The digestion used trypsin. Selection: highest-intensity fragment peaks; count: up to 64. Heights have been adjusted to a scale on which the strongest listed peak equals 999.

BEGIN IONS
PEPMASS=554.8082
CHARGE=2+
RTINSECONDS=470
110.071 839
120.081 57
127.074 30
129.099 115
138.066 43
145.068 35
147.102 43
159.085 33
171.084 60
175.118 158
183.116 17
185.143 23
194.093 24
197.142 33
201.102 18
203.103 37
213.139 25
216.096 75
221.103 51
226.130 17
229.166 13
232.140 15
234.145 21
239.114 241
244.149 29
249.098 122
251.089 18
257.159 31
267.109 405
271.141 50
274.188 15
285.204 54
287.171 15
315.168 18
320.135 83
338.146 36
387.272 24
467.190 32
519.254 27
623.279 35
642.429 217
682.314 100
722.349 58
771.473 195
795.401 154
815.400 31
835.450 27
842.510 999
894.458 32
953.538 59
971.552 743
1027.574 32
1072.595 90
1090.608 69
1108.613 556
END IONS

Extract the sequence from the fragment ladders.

The precursor sits at m/z 554.8082 with charge 2+, so the neutral mass is 1107.602 Da.

y ladder, read from the C-terminal end, beginning with water plus a proton (19.018):
y1 175.118: +156.100 = R
y2 274.188: +99.070 = V
y3 387.272: +113.084 = L/I
y? 642.429: +255.157 = tentatively R + V, order unknown
y? 771.473: +129.044 = E
y? 842.510: +71.037 = A
y? 971.552: +129.042 = E
Subtracting the last y ion from MH+: 137.06 = H

b ions in order from the N-terminus, measured from a proton (1.007):
b2 267.109: +266.102 = tentatively E + H, order unknown
b3 338.146: +71.037 = A
b4 467.190: +129.044 = E
b? 623.279: +156.089 = tentatively R, or G + V, order unknown
b? 722.349: +99.070 = V
Gap from the last b ion to MH+ - H2O: 368.25 = residues left unassigned

Partial sequence: HEAE(156.089 Da)VLVR. L is written for L/I.

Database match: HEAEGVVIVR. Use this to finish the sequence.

156.089 = GV (calculated 156.090)
Peptide mass: 1107.604 Da (calculated).

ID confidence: 99%
Matched peaks: 175.118 y1; 274.188 y2; 387.272 y3; 642.429 y6; 771.473 y7; 842.510 y8; 971.552 y9; 267.109 b2; 338.146 b3; 467.190 b4; 623.279 b6; 722.349 b7; 257.159 y2-NH3; 953.538 y9-H2O; 249.098 b2-H2O; 320.135 b3-H2O; 239.114 a2; 1108.613 precursor; 110.071 H immonium